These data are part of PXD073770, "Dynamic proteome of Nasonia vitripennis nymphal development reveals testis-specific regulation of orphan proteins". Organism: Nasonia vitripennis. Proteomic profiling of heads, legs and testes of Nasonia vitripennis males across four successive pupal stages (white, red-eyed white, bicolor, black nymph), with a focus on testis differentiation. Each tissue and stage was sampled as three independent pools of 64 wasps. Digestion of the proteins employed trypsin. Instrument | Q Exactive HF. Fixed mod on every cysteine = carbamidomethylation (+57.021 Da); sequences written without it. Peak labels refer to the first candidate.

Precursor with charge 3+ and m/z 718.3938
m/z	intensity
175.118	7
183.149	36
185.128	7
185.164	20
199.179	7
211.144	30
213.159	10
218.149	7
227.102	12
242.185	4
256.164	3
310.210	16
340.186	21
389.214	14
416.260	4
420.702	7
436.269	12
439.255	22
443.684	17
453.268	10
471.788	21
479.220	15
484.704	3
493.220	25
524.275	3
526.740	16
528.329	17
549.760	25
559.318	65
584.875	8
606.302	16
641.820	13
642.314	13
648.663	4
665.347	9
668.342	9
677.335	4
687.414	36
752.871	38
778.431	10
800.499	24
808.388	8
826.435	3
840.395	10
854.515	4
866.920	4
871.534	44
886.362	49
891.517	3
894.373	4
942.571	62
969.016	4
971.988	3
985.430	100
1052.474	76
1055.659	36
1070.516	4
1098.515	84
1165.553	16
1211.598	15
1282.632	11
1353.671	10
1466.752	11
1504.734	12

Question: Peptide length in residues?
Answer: The peptide has 21 residues.

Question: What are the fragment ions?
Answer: {"218.149": "y2", "389.214": "y4", "559.318": "y6", "687.414": "y7", "800.499": "y8", "871.534": "y9", "436.269": "y9^2", "942.571": "y10", "471.788": "y10^2", "1055.659": "y11", "528.329": "y11^2", "584.875": "y12^2", "886.362": "b8", "443.684": "b8^2", "985.430": "b9", "493.220": "b9^2", "1098.515": "b10", "549.760": "b10^2", "1211.598": "b11", "606.302": "b11^2", "1282.632": "b12", "641.820": "b12^2", "1353.671": "b13", "677.335": "b13^2", "1466.752": "b14", "826.435": "b16^2", "854.515": "y9-17", "484.704": "b9-17^2", "1070.516": "a10", "185.128": "int. IA", "242.185": "int. LK", "256.164": "int. IAA"}

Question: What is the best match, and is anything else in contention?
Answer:
  ANNRADEDVIIAALKGLGNAK, 99%
Looks chimeric with: IVPIVEPEILPDGDHDLQR, 3+, precursor 719.05. Ions: y1 175.118, b2 213.159, b3 310.210, y3 416.260, y5 668.342, y7 840.395, y9 1052.474, y10 1165.553, y13 1504.734